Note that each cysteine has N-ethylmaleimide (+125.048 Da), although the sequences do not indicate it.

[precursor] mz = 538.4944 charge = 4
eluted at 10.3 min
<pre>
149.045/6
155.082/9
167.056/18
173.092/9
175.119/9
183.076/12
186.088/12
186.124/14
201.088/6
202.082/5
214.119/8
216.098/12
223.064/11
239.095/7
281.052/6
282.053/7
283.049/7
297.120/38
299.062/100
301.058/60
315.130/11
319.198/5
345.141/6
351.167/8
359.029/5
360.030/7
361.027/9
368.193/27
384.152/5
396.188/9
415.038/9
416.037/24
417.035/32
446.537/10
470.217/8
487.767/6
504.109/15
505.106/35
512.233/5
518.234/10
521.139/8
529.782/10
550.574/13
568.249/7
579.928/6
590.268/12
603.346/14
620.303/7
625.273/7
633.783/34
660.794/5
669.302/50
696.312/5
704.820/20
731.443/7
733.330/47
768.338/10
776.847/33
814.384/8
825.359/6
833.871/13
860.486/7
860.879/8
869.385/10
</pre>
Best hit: EANVANSGAASNNHGHGHNHR
P(correct): 0.99
Monoisotopic mass: 2149.9499 Da
Share of listed intensity explained: 47%
Cleavages seen: 13 of 20
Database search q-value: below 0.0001
Peak identities:
- 669.30: b14^2+
- 733.33: y14^2+
- 297.12: b3-H2O
- 633.78: y11^2+
- 776.85: y15^2+
- 704.82: y13^2+
- 186.12: NV-CO internal
- 833.87: y16^2+
- 216.10: SGA internal
- 186.09: AN internal
- 183.08: b2-H2O
- 590.27: y10^2+
- 315.13: b3
- 518.23: y15^3+
- 869.39: y17^2+
- 768.34: y15-NH3^2+
- 446.54: y12^3+
- 396.19: b4-H2O
- 173.09: a2
- 175.12: y1
- 860.88: y17-NH3^2+
- 214.12: NV internal
- 470.22: y13^3+
- 625.27: y11-NH3^2+
- 620.30: y5
- 825.36: y16-NH3^2+
- 201.09: b2
- 579.93: y17^3+
- 202.08: NS internal
- 696.31: y13-NH3^2+

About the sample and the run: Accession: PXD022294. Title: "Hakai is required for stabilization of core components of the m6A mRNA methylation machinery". Source organism: Drosophila melanogaster. The sample: strain: S2R+; material: cells; genotype: control knockdown (lacZ dsRNA). The protease used was trypsin. These are HCD spectra acquired on Q Exactive Plus.